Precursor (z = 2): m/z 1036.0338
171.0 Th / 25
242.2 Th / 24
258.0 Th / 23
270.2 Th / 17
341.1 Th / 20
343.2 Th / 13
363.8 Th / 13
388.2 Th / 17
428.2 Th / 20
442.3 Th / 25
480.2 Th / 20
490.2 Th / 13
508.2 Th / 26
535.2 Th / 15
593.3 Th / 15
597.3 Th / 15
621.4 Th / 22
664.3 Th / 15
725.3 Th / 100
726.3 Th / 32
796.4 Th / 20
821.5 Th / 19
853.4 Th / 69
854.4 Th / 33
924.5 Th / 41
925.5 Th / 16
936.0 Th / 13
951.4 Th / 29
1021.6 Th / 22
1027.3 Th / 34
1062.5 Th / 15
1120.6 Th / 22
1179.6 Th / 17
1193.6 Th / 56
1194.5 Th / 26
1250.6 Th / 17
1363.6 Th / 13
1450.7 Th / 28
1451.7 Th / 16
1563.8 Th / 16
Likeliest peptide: EALGHLSLAEVGTEEFLQK, 0.99
Modified residues: none | Error: -5.0 ppm | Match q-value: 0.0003 | Protein: Obscurin (OBSCN, Q5VST9) | Location: 5520-5538 | Species: Homo sapiens
Marked peaks: y2-NH3 = 258.0, a4 = 343.2, y3 = 388.2, a5 = 480.2, b5-H2O = 490.2, b5 = 508.2, y4 = 535.2, a6 = 593.3, b6 = 621.4, y5 = 664.3, b8 = 821.5, y17++ = 936.0, y8 = 951.4, b10 = 1021.6, precursor-H2O++ = 1027.3, b11 = 1120.6, y10 = 1179.6, y11 = 1250.6, y12 = 1363.6, y13 = 1450.7, y13 13C = 1451.7, y14 = 1563.8

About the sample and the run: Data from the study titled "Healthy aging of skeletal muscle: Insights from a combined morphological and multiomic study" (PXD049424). The sample was obtained from Homo sapiens. Sample details: material: skeletal muscle biopsy; clinical group: healthy (no neuromuscular disorder); extract: whole tissue protein lysate, tryptic digest. Digest: trypsin. The fragmentation method was HCD, and the measurements were made on Orbitrap Fusion Lumos. Expect fragment mass errors of up to 0.5 m/z.